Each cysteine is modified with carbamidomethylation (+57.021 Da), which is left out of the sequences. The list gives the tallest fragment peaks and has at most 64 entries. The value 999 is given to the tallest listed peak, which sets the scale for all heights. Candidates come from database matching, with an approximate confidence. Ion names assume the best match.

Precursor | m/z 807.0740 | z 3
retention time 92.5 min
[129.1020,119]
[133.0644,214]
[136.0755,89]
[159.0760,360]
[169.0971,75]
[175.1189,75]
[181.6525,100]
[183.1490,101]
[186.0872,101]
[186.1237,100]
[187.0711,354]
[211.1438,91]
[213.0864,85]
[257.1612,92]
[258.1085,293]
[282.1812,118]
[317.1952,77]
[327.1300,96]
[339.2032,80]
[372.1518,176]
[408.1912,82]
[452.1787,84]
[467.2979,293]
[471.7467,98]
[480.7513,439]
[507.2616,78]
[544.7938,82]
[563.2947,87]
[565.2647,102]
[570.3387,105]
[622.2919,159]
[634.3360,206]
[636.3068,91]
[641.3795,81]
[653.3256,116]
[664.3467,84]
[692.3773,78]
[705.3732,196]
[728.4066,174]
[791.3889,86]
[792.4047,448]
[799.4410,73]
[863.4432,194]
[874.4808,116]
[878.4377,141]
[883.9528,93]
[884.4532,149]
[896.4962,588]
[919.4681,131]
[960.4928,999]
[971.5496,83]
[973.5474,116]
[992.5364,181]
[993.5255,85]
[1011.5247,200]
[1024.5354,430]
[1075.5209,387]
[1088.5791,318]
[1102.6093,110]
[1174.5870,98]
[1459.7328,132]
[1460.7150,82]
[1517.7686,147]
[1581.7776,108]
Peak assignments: 136.0755: imm. Y, 159.0760: a2, 169.0971: internal-PA, 175.1189: y1, 183.1490: internal-PL-CO, 186.0872: internal-AN, 186.1237: internal-GK, 187.0711: b2, 211.1438: internal-PL, 213.0864: internal-DP, 257.1612: internal-AGK, 258.1085: b3, 282.1812: internal-PLA, 317.1952: y3, 339.2032: internal-PLAG, 372.1518: b4, 408.1912: internal-PFY, 452.1787: b5-NH3, 467.2979: internal-PLAGK, 471.7467: y10-H2O(2+), 480.7513: y10(2+), 507.2616: internal-PFYV, 563.2947: y5, 565.2647: b6-NH3, 570.3387: y6-CH4SO, 622.2919: internal-PFYVD, 634.3360: y6, 636.3068: b7-NH3, 653.3256: b7, 705.3732: y7, 728.4066: y8-CH4SO, 791.3889: y15(2+), 792.4047: y8, 799.4410: y9-CH4SO, 863.4432: y9, 883.9528: y17(2+), 884.4532: y17(2+) M+1, 896.4962: y10-CH4SO, 919.4681: y18(2+), 960.4928: y10, 992.5364: y20-CH4SO(2+), 1011.5247: y11-CH4SO, 1024.5354: y20(2+), 1075.5209: y11, 1174.5870: y12, 1459.7328: b14, 1517.7686: y15-CH4SO, 1581.7776: y15
Putative IDs:
1) DAANPLAGKPFYVDPASAAM[Oxidation]VAAR (99%)
Monoisotopic mass: 2418.2002 Da | Bonds covered: 16 of 23 | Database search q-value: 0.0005 | Taxon: Mycobacterium tuberculosis | Stretches of unproven order: D1-A2, P5-L6, G8-K9, P10-Y12, M20-V21

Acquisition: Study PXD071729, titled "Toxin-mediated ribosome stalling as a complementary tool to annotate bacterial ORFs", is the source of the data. Species sampled: Mycobacterium tuberculosis H37Rv. Proteins were cut into peptides with trypsin. Instrument = Orbitrap Eclipse.